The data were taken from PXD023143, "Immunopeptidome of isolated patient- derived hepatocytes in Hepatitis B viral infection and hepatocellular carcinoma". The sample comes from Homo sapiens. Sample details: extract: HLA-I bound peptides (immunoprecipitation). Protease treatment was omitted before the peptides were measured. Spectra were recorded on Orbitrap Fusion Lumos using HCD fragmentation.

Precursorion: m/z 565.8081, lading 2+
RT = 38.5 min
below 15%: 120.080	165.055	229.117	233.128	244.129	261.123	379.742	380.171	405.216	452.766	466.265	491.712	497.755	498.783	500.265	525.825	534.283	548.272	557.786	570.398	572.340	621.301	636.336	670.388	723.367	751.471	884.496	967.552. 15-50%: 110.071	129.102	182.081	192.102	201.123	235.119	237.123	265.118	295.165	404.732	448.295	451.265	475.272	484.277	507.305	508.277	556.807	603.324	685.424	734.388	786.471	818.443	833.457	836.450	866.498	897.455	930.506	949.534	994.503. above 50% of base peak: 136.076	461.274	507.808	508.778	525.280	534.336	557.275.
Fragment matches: 182.08 y1 +Y | 295.17 y2 +I | 751.47 y6 | 866.50 y7 +D | 967.55 y8 +T | 484.28 y8^2 | 265.12 b2 +YT | 636.34 b5 +DKK | 723.37 b6 +S | 836.45 b7 +I | 949.53 b8 +I | 475.27 b8^2 | 818.44 b7-H2O | 466.27 b8-H2O^2 | 237.12 a2 | 556.81 parent-H2O^2 | 136.08 immonium Y
Candidate: YTDKKSIIY
P(correct): 99%
Modified residues: none
Molecular formula: C53H83N11O16
Matched intensity: 28%
Bond coverage: 7 of 8
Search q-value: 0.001
Protein: Signal-transducing adaptor protein 1 (STAP1, Q9ULZ2)
Protein positions: 57-65
Species: Homo sapiens
Observed mass: 1129.602 Da
Probably mixed in: HPYILADRM(+15.99) (2+), giving 235.12 b2 | 621.30 y5 | 734.39 y6 | 897.46 y7 | 994.50 y8